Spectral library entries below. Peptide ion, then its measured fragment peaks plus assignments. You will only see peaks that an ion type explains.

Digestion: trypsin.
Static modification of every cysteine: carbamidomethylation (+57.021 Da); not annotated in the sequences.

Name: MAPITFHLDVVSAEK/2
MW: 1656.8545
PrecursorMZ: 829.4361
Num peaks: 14
413.222 4 b4
709.402 3 internal PITFHL
798.405 4 b7
820.440 5 parent-H2O(2+)
860.480 9 y8
911.488 4 b8
997.527 3 y9
1144.617 4 y10
1245.649 5 y11
1311.672 4 b12
1358.713 3 y12
1455.789 61 y13
1526.832 21 y14
1657.874 100 parent
Reliability: 99%

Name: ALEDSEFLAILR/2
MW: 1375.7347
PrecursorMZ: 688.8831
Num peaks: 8
472.330 40 y4
585.408 16 y5
732.476 100 y6
861.517 31 y7
948.547 20 y8
1063.576 66 y9
1174.615 33 y10-H2O
1192.623 42 y10
Reliability: 99%